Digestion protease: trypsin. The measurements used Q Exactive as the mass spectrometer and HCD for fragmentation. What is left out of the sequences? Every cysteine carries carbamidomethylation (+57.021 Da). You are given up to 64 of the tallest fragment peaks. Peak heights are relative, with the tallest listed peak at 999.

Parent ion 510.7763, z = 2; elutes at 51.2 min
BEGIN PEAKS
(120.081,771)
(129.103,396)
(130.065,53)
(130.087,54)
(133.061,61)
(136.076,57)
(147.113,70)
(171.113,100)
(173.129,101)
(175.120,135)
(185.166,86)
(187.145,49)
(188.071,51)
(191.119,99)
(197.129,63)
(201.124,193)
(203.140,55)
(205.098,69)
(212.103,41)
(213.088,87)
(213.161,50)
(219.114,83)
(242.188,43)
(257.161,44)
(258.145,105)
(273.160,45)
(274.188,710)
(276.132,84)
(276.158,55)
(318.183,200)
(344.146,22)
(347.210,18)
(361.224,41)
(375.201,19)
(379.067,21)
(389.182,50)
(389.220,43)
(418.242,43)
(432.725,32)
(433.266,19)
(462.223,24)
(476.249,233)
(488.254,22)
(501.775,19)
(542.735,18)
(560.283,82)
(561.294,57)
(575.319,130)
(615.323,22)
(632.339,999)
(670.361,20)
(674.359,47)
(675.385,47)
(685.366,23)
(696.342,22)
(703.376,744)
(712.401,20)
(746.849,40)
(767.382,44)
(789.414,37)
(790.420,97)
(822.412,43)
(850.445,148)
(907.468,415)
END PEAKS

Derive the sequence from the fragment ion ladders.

Precursor m/z 510.7763 at 2+ works out to 1019.538 Da neutral mass.

y series, read from the C-terminus, starting from water plus a proton (19.018):
y1 175.120: +156.102 = R
y2 274.188: +99.068 = V
y4 476.249: +202.061 = a gap, perhaps A + M, or D + S
y5 575.319: +99.070 = V
y? 703.376: +128.057 = a gap, perhaps Q, or A + G
y? 850.445: +147.069 = F
y? 907.468: +57.023 = G
Beyond the last y ion, up to the whole peptide (MH+): 113.08 = L/I

The b ladder begins at 1.007 (a proton) and is read from the N-terminus:
b2 171.113: +170.106 = a gap, perhaps A + V, or G + L/I
b3 318.183: +147.070 = F
b4 389.220: +71.037 = A
b? 632.339: +243.119 = a gap, perhaps D + K, or G + W, or R + S
Mass difference, last b ion to MH+ minus H2O: 370.20 = an unresolved gap

Between the cleavages of b 389.220 and y 575.319, by the precursor mass: 57.01 = G
Between the cleavages of b 632.339 and y 476.249, by the precursor mass: 87.04 = S
Between the cleavages of b 632.339 and y 274.188, by the precursor mass: 115.03 = D

The sequence assigned to this spectrum is LGFAGVSDVR, and its computed mass is 1019.540 Da. The masses do not tell L from I, so that choice is not read from the ladders.

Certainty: almost certain
Ion assignments:
immonium F	120.081
b_2	171.113
y_1	175.120
FA-CO internal	191.119
GF internal	205.098
FA internal	219.114
y_2-NH3	257.161
y_2	274.188
b_3	318.183
a_4	361.224
b_4	389.220
y_4	476.249
precursor-H2O 2+	501.775
y_5	575.319
b_7	632.339
y_7-H2O	685.366
y_7	703.376
y_8	850.445
y_9	907.468